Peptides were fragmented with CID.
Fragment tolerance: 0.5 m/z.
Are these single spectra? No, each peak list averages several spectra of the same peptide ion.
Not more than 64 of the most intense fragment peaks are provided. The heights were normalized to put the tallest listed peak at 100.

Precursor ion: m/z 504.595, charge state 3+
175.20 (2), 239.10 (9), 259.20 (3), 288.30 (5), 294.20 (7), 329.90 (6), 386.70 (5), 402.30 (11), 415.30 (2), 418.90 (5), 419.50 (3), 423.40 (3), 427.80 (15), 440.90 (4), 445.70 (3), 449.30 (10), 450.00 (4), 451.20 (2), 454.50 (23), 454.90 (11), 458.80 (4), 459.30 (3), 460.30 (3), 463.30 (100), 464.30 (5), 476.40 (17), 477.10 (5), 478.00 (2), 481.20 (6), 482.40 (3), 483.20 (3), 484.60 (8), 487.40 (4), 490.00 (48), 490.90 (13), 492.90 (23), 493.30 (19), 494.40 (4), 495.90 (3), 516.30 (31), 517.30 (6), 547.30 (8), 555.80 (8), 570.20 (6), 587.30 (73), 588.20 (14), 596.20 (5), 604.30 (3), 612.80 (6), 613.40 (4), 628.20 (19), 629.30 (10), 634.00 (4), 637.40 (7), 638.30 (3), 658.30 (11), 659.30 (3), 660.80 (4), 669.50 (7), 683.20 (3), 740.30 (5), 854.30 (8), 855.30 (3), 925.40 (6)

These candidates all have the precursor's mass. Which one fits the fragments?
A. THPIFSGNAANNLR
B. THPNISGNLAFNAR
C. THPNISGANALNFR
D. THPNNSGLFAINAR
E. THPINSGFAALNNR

Candidate A. Matching the b and y ions to the spectrum gives 24 for A, 6 for B, 7 for C, 8 for D and 15 for E.

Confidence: confident
Peak identities: 175.20 (y1), 239.10 (b2), 288.30 (y2), 386.70 (y7++), 402.30 (y3), 415.30 (y8++), 427.80 (b8++), 449.30 (b4), 454.50 (b9-H2O++), 458.80 (y9++), 463.30 (b9++), 490.00 (b10-H2O++), 516.30 (y4), 517.30 (y4 isotope), 555.80 (b11++), 587.30 (y5), 588.20 (y5 isotope), 596.20 (b5), 612.80 (b12++), 637.40 (y12++), 658.30 (y6), 659.30 (y6 isotope), 669.50 (b13++), 683.20 (b6), 740.30 (b7), 854.30 (b8), 855.30 (b8 isotope), 925.40 (b9)